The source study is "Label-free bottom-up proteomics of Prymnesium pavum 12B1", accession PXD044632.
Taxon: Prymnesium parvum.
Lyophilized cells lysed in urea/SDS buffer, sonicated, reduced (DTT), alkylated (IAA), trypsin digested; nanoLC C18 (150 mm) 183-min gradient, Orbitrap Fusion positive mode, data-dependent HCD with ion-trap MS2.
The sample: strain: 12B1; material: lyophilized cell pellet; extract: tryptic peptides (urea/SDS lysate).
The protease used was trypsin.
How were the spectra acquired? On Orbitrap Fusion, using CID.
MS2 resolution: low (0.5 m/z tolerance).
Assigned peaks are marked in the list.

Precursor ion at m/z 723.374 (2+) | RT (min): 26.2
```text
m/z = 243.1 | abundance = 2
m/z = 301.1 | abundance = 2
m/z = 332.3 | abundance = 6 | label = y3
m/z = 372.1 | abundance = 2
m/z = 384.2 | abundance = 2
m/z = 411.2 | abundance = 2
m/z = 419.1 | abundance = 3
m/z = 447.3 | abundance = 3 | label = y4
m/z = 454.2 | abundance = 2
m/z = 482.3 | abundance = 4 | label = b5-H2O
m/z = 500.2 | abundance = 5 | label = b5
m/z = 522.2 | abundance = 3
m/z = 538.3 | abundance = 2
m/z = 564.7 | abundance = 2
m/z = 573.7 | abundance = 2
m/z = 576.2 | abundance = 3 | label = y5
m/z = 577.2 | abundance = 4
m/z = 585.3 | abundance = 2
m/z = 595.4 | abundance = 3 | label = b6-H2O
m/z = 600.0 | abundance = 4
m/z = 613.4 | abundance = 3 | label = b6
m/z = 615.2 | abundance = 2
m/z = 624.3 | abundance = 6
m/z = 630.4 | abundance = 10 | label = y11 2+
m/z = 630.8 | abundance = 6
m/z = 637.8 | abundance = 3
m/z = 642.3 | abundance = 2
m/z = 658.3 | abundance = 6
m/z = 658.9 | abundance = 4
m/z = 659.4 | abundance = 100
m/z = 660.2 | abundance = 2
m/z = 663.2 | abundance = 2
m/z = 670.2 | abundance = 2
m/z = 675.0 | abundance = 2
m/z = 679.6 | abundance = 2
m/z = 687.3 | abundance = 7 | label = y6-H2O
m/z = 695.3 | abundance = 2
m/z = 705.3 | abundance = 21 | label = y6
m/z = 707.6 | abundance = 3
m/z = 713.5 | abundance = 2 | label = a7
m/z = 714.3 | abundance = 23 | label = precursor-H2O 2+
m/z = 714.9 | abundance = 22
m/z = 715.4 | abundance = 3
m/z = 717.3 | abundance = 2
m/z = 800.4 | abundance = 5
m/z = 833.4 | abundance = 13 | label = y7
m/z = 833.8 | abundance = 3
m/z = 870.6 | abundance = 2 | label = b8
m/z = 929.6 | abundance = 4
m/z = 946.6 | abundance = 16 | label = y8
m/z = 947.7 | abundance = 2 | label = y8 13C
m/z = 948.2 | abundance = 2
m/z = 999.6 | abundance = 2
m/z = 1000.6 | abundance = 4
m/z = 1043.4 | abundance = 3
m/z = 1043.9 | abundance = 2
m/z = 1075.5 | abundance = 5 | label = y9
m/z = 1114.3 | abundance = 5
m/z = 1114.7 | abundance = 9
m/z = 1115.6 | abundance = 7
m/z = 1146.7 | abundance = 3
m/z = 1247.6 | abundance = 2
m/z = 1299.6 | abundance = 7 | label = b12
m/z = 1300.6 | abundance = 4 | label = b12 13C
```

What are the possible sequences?
GELAEIKEEDGKK (99%)

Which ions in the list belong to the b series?
b5, b6, b8 and b12.